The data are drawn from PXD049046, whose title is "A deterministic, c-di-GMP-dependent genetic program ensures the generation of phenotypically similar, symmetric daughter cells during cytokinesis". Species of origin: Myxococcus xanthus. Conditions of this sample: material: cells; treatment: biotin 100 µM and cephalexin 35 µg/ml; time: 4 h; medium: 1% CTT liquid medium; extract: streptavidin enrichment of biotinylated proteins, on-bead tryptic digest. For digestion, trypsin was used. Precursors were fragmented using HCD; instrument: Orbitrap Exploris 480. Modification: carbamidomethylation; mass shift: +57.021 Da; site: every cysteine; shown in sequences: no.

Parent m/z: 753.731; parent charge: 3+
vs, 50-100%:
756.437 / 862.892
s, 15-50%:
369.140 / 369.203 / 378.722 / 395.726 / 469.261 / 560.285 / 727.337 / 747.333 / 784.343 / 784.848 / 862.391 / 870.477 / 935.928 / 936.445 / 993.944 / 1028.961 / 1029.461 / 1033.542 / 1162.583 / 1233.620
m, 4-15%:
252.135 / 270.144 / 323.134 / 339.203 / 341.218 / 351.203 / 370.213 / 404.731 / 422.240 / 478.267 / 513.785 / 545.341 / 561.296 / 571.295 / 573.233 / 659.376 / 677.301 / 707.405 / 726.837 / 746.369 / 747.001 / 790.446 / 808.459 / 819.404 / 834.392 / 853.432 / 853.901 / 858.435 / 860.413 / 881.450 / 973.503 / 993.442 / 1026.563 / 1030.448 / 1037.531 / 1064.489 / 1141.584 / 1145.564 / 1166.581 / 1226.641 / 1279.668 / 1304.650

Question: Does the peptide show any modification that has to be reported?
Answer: No modifications to list.

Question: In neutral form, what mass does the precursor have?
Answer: Subtract 1.00728 from the m/z and multiply the result by 3: 2258.171 Da.

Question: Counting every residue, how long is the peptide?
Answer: 21 residues long.

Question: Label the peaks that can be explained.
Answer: [(252.135, "b3-18"), (270.144, "b3"), (339.203, "int. PLQ"), (351.203, "b4-18"), (370.213, "y7-17^2+"), (378.722, "y7^2+"), (545.341, "y5"), (659.376, "y6"), (707.405, "b7"), (756.437, "y7"), (790.446, "b8-18"), (808.459, "b8"), (870.477, "y8"), (1026.563, "b10"), (1033.542, "y9"), (1037.531, "y19-17^2+"), (1145.564, "y10-17"), (1162.583, "y10"), (1226.641, "b12"), (1233.620, "y11"), (1304.650, "y12")]

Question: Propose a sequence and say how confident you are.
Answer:
1. PATVPLQTFAAEYNPNTGVLR [secure]

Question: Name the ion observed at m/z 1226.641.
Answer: The ion b12 gives the peak at m/z 1226.641; it corresponds to the first 12 residues (PATVPLQTFAAE), charge 1+.

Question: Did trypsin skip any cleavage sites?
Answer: Zero missed sites.

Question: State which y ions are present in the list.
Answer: y5, y6, y7, y8, y9, y10, y11 and y12.

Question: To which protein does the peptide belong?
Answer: Rieske (2Fe-2S) protein (HNV28_17595, A0A7Y4MRZ9), residues 131 to 151.